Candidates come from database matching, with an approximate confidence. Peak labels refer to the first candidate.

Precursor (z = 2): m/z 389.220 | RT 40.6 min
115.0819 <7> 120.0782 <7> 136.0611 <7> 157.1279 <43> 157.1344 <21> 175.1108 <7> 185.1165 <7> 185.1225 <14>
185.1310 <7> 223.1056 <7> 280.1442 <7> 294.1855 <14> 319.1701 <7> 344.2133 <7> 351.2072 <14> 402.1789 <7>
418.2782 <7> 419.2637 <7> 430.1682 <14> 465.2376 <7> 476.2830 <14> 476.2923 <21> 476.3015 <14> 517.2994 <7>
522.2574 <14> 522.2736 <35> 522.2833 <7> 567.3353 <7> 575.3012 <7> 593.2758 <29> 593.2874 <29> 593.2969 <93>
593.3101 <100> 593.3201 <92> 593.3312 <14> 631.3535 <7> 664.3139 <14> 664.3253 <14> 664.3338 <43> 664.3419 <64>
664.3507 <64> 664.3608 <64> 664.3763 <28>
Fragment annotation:
| m/z | ion |
|---|---|
| 157.13 | a2 |
| 185.13 | b2 |
| 294.19 | y2 |
| 351.21 | y3 |
| 522.27 | y5 |
| 593.31 | y6 |
| 664.34 | y7 |
Candidate: LAAGNGFK (prob. 0.99)
Modified residues: none
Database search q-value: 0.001
Protein: phosphoglucomutase (alpha-D-glucose-1,6-bisphosphate-dependent) (CHLRE_06g278210v5, A8J8Z1)
Position in protein: 118-125
Species: Chlamydomonas reinhardtii
Order not fixed by the main ion series: G4-N5, F7-K8

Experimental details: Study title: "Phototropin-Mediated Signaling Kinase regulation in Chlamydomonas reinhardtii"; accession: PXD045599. Sample origin: Chlamydomonas reinhardtii. Phosphoproteomics of Chlamydomonas reinhardtii wild type and phototropin mutant cells to find kinases in the phototropin signaling pathway. Cells were dark acclimated and then exposed to blue light. Protease: trypsin. What were the spectra measured on? TripleTOF 5600.